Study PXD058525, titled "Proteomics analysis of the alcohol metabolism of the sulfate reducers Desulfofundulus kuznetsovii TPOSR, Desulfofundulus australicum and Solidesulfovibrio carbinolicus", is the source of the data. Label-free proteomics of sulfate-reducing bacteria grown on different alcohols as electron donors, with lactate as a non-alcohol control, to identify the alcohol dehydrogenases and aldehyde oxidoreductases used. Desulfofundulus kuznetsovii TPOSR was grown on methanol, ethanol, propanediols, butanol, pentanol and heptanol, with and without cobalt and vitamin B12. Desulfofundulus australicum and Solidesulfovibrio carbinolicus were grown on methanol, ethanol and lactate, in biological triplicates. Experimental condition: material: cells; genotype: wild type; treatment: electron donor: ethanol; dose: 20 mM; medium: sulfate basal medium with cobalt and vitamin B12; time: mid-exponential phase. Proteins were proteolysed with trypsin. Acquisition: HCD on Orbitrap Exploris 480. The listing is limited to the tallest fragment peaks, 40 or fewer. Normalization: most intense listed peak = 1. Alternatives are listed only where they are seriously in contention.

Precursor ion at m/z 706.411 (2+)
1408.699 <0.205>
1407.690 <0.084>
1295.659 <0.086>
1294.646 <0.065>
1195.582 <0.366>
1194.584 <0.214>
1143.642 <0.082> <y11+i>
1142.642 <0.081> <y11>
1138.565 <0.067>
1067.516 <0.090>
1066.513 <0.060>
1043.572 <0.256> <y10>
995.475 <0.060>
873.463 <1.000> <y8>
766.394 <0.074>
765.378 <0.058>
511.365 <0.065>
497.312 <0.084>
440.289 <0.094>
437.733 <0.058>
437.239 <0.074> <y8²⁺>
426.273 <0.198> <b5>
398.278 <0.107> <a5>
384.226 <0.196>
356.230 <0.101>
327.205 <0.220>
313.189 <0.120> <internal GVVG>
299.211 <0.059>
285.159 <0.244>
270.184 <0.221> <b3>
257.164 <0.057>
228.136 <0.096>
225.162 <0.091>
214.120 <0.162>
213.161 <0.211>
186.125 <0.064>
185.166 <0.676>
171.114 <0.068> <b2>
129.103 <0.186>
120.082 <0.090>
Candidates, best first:
1) IGVVGIPGGWSTLR (fairly confident, 90%)
Elemental formula: C65H106N18O17 | Calculated mass: 1410.7983 Da | Share of listed intensity explained: 35% | Cleavages seen: 5 of 13 | Source protein: ATP-grasp family protein (C3Y92_08250, A0A4V0YQR5) | Location: 4-17 | Observed mass: 1410.807 Da | Order taken from the database: I1-G2, P7-R14
Looks chimeric with: IVGGVAVINVGAATETEMKEK (3+, m/z 706.05): 213.161 (b2), 327.205 (b4), 497.312 (b6), 995.475 (y8), 1066.513 (y9), 1194.584 (y11), 1407.690 (y13)